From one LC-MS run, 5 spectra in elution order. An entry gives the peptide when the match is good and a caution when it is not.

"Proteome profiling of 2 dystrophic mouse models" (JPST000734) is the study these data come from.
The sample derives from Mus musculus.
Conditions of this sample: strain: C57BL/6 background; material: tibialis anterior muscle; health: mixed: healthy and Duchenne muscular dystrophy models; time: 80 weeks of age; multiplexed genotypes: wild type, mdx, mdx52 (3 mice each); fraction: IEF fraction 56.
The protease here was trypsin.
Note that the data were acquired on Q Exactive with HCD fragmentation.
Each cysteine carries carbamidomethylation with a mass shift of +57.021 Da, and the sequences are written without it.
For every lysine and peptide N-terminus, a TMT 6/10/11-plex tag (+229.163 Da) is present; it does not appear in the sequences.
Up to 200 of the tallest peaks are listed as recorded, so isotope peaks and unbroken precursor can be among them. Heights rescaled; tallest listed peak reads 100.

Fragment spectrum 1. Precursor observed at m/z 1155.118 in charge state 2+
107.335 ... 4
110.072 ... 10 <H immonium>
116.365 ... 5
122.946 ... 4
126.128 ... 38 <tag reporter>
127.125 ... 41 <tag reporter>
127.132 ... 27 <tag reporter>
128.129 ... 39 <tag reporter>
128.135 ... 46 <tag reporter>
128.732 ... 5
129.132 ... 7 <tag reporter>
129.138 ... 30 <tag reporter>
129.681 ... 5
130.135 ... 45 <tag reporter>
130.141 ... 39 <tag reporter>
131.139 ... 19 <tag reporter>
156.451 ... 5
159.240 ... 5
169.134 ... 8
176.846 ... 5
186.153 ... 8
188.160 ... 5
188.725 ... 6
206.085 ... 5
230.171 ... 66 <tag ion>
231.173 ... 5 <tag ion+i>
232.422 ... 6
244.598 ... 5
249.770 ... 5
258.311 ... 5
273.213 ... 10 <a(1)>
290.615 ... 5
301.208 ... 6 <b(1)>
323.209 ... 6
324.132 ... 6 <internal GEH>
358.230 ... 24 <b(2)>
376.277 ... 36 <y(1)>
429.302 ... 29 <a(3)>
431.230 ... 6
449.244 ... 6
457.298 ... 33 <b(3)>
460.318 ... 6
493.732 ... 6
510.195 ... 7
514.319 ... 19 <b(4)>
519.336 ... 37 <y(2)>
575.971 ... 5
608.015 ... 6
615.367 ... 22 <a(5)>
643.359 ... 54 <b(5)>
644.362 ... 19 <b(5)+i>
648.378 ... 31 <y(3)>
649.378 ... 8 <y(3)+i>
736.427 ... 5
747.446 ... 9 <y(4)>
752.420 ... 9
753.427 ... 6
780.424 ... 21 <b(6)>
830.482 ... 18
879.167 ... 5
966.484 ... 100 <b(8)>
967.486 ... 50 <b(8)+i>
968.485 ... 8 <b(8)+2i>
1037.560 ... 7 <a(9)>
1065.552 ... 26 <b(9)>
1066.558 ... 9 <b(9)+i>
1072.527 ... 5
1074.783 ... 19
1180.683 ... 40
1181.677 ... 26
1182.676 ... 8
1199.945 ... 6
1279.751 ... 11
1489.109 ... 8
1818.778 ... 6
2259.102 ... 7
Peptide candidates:
* AGVGEHADVP(ox)GPVMVEE(me)K - possible
* AGVGEHADVPGPVM(ox)VEE(me)K - unlikely
Positional isomers that this scan does not fully resolve.
Precursor neutral mass: 2308.221 Da

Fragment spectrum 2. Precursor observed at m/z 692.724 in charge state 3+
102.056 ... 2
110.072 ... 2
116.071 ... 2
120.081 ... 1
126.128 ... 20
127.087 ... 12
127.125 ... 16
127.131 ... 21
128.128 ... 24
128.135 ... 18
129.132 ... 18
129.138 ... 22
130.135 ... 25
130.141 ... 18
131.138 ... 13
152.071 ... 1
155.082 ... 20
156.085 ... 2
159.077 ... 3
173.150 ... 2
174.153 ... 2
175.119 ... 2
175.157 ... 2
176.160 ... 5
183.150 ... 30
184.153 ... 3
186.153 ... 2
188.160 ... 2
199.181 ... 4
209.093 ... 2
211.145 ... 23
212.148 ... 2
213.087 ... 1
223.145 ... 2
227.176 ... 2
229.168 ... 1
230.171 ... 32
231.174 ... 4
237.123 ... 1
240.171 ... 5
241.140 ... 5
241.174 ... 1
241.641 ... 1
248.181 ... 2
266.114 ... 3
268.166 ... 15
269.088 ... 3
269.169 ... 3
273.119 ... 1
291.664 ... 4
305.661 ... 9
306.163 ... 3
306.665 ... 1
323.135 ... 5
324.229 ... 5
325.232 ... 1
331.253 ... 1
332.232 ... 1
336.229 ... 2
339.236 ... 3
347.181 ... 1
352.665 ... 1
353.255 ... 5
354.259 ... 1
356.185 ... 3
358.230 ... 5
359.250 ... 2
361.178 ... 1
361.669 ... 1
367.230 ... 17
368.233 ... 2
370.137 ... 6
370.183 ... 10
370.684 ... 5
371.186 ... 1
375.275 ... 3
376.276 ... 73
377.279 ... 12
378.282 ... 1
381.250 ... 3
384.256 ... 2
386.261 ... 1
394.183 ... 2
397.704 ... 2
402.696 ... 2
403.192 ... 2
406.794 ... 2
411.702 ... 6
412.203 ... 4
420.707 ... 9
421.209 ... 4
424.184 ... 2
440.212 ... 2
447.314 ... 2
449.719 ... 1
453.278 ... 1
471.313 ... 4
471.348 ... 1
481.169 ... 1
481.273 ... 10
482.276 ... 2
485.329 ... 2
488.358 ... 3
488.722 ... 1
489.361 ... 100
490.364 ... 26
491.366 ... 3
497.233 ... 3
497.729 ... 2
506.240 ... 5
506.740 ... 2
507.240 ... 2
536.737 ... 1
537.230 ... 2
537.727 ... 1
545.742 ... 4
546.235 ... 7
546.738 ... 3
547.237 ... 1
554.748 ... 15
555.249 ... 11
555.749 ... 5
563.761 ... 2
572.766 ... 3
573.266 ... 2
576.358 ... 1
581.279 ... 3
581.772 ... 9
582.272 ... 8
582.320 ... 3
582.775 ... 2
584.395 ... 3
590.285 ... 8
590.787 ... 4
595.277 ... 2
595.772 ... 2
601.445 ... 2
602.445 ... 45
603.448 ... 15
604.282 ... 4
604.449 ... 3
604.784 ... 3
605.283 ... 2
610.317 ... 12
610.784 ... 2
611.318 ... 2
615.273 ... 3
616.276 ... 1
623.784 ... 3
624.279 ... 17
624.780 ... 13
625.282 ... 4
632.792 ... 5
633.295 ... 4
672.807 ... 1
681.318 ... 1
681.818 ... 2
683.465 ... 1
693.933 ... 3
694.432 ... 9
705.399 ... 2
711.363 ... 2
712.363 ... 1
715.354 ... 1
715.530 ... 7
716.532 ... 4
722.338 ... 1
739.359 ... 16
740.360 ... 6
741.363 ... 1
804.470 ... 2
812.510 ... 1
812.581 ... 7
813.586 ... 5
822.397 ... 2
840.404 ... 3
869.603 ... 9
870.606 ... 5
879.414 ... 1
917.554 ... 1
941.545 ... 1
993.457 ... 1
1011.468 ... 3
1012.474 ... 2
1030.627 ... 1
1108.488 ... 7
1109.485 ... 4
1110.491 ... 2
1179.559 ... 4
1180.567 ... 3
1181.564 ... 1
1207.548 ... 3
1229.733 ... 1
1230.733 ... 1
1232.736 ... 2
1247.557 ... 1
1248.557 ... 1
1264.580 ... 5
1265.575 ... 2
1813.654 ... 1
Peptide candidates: none found
Precursor neutral mass: 2075.150 Da

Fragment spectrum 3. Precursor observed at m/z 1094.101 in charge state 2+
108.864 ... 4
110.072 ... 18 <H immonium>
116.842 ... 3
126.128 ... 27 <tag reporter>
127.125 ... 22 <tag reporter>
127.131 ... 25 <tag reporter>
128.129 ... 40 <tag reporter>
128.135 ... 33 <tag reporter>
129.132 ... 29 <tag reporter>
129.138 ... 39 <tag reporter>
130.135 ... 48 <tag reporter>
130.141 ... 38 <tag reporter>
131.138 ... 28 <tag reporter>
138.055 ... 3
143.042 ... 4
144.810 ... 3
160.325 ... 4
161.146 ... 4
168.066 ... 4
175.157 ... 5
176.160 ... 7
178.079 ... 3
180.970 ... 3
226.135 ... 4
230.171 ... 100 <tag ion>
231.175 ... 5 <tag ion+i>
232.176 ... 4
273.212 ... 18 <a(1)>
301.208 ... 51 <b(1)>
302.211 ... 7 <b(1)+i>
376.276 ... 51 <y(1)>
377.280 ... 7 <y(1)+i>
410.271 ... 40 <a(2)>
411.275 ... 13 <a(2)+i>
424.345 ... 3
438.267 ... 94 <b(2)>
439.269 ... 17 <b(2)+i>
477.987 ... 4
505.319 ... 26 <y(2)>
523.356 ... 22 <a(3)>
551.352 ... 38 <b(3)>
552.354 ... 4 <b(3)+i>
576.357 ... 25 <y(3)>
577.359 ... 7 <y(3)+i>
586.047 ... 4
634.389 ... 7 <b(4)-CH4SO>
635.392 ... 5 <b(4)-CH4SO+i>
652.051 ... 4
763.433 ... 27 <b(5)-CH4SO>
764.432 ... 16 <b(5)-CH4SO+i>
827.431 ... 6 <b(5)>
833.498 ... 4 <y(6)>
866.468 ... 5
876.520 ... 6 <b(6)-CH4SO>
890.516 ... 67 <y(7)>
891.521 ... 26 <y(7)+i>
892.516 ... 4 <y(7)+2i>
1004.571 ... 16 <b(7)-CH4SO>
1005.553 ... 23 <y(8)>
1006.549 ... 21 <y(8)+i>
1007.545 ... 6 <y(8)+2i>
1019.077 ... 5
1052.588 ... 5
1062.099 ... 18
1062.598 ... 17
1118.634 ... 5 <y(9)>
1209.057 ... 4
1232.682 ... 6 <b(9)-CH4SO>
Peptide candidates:
* AHIM(ox)EIQLN(deam)GGTVAEK picked at isotope +1 - probable
Monoisotopic mass: 2185.1818 Da
Share of listed intensity explained: 90%
Species: Mus musculus
Precursor neutral mass: 2186.187 Da (M+1 peak)

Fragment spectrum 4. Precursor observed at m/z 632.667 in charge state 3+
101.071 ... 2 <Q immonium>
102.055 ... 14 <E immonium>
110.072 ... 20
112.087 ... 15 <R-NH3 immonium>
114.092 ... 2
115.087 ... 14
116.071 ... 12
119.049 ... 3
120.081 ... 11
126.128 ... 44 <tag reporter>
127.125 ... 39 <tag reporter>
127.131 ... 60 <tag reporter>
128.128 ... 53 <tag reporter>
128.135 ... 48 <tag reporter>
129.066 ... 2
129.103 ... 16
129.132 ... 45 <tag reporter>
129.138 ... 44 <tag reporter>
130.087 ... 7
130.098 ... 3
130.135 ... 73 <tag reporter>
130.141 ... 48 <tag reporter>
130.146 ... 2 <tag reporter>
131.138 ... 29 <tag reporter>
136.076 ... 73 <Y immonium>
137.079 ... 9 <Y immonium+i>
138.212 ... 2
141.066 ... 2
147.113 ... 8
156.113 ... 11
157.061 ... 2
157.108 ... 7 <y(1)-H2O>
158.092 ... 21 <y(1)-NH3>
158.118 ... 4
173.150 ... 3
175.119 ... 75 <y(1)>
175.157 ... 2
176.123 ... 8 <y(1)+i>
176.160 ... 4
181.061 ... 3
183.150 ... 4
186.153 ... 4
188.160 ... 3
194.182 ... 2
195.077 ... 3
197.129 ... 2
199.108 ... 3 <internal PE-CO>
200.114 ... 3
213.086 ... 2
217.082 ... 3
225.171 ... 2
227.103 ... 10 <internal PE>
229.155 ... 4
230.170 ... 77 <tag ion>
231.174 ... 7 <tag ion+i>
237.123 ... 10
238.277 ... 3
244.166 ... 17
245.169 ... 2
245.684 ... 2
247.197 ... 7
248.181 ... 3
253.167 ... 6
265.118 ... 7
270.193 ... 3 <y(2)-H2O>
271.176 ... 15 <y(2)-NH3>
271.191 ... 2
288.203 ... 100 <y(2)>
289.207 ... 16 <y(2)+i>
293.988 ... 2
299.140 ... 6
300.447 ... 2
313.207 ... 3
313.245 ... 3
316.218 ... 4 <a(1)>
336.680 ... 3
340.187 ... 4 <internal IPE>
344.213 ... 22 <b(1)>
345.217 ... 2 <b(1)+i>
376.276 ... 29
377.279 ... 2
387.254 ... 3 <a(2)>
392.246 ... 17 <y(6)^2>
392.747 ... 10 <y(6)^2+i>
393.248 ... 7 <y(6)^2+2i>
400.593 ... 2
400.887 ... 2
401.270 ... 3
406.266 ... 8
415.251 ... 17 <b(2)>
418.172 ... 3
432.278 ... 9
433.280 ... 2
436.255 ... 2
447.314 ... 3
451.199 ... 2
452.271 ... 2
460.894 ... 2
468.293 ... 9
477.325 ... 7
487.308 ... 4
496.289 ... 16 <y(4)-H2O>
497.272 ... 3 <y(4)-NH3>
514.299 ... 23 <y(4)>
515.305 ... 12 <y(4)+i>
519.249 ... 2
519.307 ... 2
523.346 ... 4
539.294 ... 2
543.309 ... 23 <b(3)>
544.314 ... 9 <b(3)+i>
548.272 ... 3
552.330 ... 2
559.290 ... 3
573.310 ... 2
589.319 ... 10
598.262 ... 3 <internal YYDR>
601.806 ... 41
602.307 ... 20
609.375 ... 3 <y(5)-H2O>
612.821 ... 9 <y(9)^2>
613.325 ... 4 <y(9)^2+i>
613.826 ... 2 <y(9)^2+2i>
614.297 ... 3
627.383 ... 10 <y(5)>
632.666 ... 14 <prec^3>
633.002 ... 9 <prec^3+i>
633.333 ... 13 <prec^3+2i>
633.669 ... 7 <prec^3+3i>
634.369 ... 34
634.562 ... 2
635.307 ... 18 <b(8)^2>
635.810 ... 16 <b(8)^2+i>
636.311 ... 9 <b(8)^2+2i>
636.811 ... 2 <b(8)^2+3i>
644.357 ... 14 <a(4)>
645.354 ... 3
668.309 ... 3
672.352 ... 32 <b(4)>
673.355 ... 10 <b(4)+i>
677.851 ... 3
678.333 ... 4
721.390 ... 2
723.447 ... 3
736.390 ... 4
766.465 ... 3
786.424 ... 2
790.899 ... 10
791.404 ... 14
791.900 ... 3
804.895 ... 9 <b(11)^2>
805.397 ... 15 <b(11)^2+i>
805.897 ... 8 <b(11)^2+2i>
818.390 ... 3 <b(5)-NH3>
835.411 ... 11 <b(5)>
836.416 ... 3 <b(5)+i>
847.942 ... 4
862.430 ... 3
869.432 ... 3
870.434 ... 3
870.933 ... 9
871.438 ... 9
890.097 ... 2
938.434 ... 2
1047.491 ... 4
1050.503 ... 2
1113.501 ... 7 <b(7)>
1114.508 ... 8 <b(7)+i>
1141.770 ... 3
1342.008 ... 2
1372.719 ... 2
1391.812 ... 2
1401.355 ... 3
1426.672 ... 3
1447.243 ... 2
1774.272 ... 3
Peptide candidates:
* NAQEYYDRIPELR - confident
Monoisotopic mass: 1894.9740 Da
Share of listed intensity explained: 70%
Precursor neutral mass: 1894.979 Da

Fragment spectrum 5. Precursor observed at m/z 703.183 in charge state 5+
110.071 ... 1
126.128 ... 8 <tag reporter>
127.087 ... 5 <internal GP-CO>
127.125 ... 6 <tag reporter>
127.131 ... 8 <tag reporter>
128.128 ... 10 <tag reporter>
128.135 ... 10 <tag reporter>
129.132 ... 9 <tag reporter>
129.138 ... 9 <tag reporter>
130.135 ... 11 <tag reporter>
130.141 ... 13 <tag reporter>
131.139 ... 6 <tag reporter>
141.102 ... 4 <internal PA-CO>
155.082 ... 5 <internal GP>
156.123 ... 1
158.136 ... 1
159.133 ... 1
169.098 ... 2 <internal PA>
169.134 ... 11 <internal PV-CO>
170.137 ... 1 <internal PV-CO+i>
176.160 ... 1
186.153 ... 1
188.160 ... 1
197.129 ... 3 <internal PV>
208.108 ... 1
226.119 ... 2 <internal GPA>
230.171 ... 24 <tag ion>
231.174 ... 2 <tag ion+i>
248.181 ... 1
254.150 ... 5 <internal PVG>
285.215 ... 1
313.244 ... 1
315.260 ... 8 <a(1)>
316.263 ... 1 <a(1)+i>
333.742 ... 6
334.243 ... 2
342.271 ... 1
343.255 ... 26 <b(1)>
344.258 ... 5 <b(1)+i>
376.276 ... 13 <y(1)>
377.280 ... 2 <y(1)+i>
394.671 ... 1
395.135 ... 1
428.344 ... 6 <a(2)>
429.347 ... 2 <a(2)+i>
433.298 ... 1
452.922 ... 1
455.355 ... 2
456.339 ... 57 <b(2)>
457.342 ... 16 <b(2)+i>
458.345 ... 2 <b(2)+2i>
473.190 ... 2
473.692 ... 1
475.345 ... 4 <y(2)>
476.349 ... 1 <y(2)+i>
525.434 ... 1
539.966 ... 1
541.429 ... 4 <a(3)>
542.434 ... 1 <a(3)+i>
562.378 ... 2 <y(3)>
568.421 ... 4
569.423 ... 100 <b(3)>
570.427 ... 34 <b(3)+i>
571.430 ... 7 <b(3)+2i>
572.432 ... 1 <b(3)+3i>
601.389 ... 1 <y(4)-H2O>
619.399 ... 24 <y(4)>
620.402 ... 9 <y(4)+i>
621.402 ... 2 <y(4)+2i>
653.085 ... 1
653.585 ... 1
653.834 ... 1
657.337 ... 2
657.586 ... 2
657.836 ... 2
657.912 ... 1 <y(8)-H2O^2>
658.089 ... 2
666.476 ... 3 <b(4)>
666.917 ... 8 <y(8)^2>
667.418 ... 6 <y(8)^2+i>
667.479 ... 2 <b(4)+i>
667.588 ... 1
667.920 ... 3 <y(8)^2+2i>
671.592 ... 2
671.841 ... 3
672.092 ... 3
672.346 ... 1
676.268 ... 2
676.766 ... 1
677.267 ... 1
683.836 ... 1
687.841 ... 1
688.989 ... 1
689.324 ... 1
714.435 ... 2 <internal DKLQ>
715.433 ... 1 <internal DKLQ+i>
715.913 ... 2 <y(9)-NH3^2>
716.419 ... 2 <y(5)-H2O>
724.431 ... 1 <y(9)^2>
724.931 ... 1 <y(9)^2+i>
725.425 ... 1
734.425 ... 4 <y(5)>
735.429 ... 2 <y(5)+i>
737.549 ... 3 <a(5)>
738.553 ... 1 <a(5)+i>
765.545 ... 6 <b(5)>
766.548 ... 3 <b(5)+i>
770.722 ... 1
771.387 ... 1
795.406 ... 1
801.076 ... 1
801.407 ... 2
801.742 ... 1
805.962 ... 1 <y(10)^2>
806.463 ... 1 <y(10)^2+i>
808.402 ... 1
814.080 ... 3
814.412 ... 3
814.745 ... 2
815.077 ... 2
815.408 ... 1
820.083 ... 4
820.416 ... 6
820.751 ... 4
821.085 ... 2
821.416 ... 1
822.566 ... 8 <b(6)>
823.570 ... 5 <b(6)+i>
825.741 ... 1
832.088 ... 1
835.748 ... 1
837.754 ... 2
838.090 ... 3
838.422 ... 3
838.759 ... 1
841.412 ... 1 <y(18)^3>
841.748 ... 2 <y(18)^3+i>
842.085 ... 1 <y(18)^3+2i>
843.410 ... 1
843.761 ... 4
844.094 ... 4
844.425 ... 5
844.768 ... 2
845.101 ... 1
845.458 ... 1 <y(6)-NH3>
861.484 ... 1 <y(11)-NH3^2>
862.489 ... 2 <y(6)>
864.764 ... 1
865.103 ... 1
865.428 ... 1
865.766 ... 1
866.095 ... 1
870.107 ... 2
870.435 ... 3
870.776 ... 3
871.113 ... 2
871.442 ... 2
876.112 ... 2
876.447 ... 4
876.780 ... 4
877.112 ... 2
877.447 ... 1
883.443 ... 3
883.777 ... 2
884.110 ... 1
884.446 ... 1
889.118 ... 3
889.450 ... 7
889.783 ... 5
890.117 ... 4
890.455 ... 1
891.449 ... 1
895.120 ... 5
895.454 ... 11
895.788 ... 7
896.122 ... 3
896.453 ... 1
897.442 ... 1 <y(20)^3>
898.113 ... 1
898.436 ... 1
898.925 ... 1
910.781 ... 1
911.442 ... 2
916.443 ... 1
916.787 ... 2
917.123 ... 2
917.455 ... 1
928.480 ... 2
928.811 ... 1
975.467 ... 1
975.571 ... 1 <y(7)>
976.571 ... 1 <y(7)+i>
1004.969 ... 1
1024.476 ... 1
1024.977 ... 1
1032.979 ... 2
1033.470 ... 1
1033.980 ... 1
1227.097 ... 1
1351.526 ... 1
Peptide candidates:
* LILPVGPAGGNQM(ox)LEQYDKLQDGSVK with a calcium ion in place of two protons (+37.947 Da); the site is not settled - likely
* LILPVGP(ox)AGGNQMLEQYDKLQDGSVK and a calcium ion in place of two protons (+37.947 Da), position not fixed by the fragments - unlikely
Positional isomers that this scan does not fully resolve.
Species: Mus musculus
Precursor neutral mass: 3510.879 Da